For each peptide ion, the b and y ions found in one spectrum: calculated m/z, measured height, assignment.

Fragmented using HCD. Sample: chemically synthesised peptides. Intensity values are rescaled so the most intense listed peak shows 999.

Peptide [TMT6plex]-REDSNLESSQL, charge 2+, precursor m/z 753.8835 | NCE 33
132.102 ... 54 [y1]
260.160 ... 189 [y2]
347.193 ... 81 [y3]
386.271 ... 81 [b1]
416.212 ... 189 [b5++]
434.225 ... 54 [y4]
472.754 ... 189 [b6++]
515.314 ... 54 [b2]
537.275 ... 999 [b7++]
563.267 ... 54 [y5]
580.791 ... 540 [b8++]
624.307 ... 486 [b9++]
630.341 ... 405 [b3]
688.336 ... 999 [b10++]
717.373 ... 27 [b4]
831.416 ... 108 [b5]
944.500 ... 108 [b6]
1073.542 ... 243 [b7]
1160.574 ... 81 [b8]
1247.607 ... 108 [b9]

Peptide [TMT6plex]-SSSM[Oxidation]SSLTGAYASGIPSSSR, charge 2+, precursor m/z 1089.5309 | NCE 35
175.119 ... 210 [y1]
262.151 ... 50 [y2]
317.202 ... 330 [b1]
349.183 ... 70 [y3]
404.234 ... 180 [b2]
436.215 ... 30 [y4]
491.266 ... 250 [b3]
533.268 ... 999 [y5]
638.302 ... 70 [b4]
646.352 ... 60 [y6]
703.373 ... 200 [y7]
725.334 ... 40 [b5]
790.405 ... 240 [y8]
812.366 ... 90 [b6]
861.442 ... 460 [y9]
925.450 ... 70 [b7]
1024.506 ... 250 [y10]
1026.497 ... 90 [b8]
1083.519 ... 40 [b9]
1095.543 ... 130 [y11]
1152.564 ... 509 [y12]
1154.556 ... 90 [b10]
1253.612 ... 589 [y13]
1317.619 ... 50 [b11]
1366.696 ... 190 [y14]
1388.656 ... 40 [b12]
1453.728 ... 340 [y15]
1475.689 ... 30 [b13]
1532.710 ... 70 [b14]
1540.760 ... 290 [y16]
1645.794 ... 80 [b15]

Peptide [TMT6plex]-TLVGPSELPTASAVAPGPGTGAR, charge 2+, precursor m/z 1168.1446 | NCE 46
175.119 ... 140 [y1]
246.156 ... 20 [y2]
303.178 ... 30 [y3]
331.218 ... 999 [b1]
444.302 ... 729 [b2]
461.247 ... 20 [y5]
543.370 ... 290 [b3]
558.299 ... 100 [y6]
600.392 ... 170 [b4]
615.321 ... 40 [y7]
712.374 ... 220 [y8]
783.411 ... 100 [y9]
784.477 ... 50 [b6]
882.479 ... 50 [y10]
913.519 ... 170 [b7]
953.516 ... 40 [y11]
1026.603 ... 60 [b8]
1040.548 ... 40 [y12]
1111.585 ... 30 [y13]
1212.633 ... 30 [y14]
1309.686 ... 130 [y15]
1422.770 ... 40 [y16]

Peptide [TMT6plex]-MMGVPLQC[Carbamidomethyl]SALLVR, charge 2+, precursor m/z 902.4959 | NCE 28
175.119 ... 200 [y1]
274.187 ... 30 [y2]
361.211 ... 300 [b1]
387.271 ... 30 [y3]
492.251 ... 220 [b2]
500.355 ... 20 [y4]
549.273 ... 260 [b3]
571.393 ... 20 [y5]
578.829 ... 50 [y10++]
648.341 ... 999 [b4]
658.425 ... 20 [y6]
818.455 ... 50 [y7]
858.478 ... 50 [b6]
946.514 ... 40 [y8]
986.536 ... 50 [b7]
1059.598 ... 20 [y9]
1156.651 ... 659 [y10]
1233.599 ... 10 [b9]
1255.719 ... 30 [y11]
1304.636 ... 20 [b10]
1312.741 ... 110 [y12]
1417.720 ... 30 [b11]
1443.781 ... 110 [y13]
1530.804 ... 20 [b12]
1629.873 ... 30 [b13]

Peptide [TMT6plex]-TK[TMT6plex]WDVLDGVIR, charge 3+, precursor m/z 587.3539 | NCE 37
175.119 ... 360 [y1]
288.203 ... 30 [y2]
331.218 ... 40 [b1]
344.742 ... 90 [b2++]
437.781 ... 60 [b3++]
444.293 ... 799 [y4]
495.295 ... 999 [b4++]
544.829 ... 220 [b5++]
559.320 ... 80 [y5]
601.371 ... 140 [b6++]
658.884 ... 649 [b7++]
672.404 ... 100 [y6]
687.395 ... 649 [b8++]
715.422 ... 90 [y10++]
736.929 ... 230 [b9++]
771.472 ... 320 [y7]
793.471 ... 130 [b10++]
886.499 ... 80 [y8]
989.582 ... 20 [b4]
1072.579 ... 70 [y9]
1088.651 ... 20 [b5]
1373.783 ... 30 [b8]

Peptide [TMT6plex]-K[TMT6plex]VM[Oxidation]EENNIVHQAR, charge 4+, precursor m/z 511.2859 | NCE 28
175.119 ... 74 [y1]
246.156 ... 22 [y2]
256.140 ... 87 [y4++]
294.218 ... 13 [b1++]
305.675 ... 35 [y5++]
343.752 ... 31 [b2++]
362.217 ... 4 [y6++]
374.215 ... 83 [y3]
417.270 ... 48 [b3++]
419.238 ... 17 [y7++]
481.791 ... 48 [b4++]
511.274 ... 999 [y4]
546.312 ... 61 [b5++]
556.976 ... 4 [b10+++]
603.334 ... 170 [b6++]
610.342 ... 292 [y5]
623.342 ... 13 [b12+++]
660.355 ... 436 [b7++]
716.897 ... 79 [b8++]
723.426 ... 26 [y6]
766.431 ... 22 [b9++]
837.469 ... 9 [y7]
951.512 ... 9 [y8]

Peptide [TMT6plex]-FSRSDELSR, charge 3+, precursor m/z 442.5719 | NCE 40
175.119 ... 759 [y1]
262.151 ... 370 [y2]
310.690 ... 180 [b3++]
354.206 ... 50 [b4++]
375.235 ... 460 [y3]
377.239 ... 350 [b1]
411.719 ... 999 [b5++]
431.723 ... 30 [y7++]
464.271 ... 240 [b2]
475.239 ... 130 [y8++]
476.240 ... 460 [b6++]
504.278 ... 599 [y4]
532.782 ... 50 [b7++]
619.305 ... 200 [y5]
706.337 ... 350 [y6]
949.470 ... 20 [y8]
951.473 ... 40 [b6]

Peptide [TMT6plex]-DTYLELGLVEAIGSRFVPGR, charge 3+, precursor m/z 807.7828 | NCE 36
175.119 ... 454 [y1]
329.193 ... 545 [y3]
345.197 ... 454 [b1]
428.262 ... 91 [y4]
446.245 ... 182 [b2]
530.307 ... 726 [y10++]
575.330 ... 182 [y5]
609.308 ... 363 [b3]
722.392 ... 363 [b4]
729.415 ... 182 [y14++]
785.957 ... 454 [y15++]
850.478 ... 272 [y16++]
851.435 ... 908 [b5]
907.020 ... 272 [y17++]
924.009 ... 91 [b15++]
964.519 ... 272 [b6]
988.569 ... 272 [y9]
997.543 ... 182 [b16++]
1021.540 ... 999 [b7]
1039.076 ... 636 [y19++]
1047.078 ... 272 [b17++]
1124.115 ... 363 [b19++]
1134.624 ... 908 [b8]
1233.693 ... 91 [b9]
1362.735 ... 91 [b10]

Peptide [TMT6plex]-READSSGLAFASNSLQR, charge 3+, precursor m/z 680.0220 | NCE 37
175.119 ... 170 [y1]
258.161 ... 30 [b2++]
293.679 ... 20 [b3++]
303.178 ... 60 [y2]
351.193 ... 619 [b4++]
386.271 ... 30 [b1]
394.709 ... 40 [b5++]
416.262 ... 50 [y3]
438.225 ... 90 [b6++]
466.735 ... 619 [b7++]
503.294 ... 100 [y4]
523.277 ... 819 [b8++]
558.796 ... 999 [b9++]
586.351 ... 10 [b3]
617.337 ... 170 [y5]
632.330 ... 260 [b10++]
667.849 ... 160 [b11++]
701.378 ... 90 [b4]
704.369 ... 619 [y6]
711.365 ... 50 [b12++]
768.386 ... 50 [b13++]
775.406 ... 699 [y7]
788.410 ... 10 [b5]
811.902 ... 40 [b14++]
868.444 ... 10 [b15++]
875.442 ... 20 [b6]
922.474 ... 509 [y8]
932.464 ... 310 [b7]
993.511 ... 330 [y9]
1045.548 ... 110 [b8]
1106.595 ... 30 [y10]
1116.585 ... 150 [b9]
1163.617 ... 30 [y11]
1250.649 ... 10 [y12]
1263.653 ... 10 [b10]
1337.681 ... 60 [y13]

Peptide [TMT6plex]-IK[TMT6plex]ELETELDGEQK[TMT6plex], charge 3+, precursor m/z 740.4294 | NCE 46
343.254 ... 420 [b1]
350.760 ... 160 [b2++]
376.276 ... 799 [y1]
415.281 ... 999 [b3++]
471.823 ... 310 [b4++]
504.334 ... 490 [y2]
536.344 ... 659 [b5++]
586.868 ... 310 [b6++]
633.377 ... 120 [y3]
651.389 ... 230 [b7++]
690.398 ... 619 [y4]
700.512 ... 160 [b2]
707.932 ... 20 [b8++]
765.445 ... 80 [b9++]
793.956 ... 20 [b10++]
805.425 ... 250 [y5]
829.555 ... 210 [b3]
918.509 ... 110 [y6]
942.639 ... 70 [b4]
1047.552 ... 30 [y7]
1071.681 ... 120 [b5]
1172.729 ... 40 [b6]
1301.772 ... 50 [b7]
1529.883 ... 20 [b9]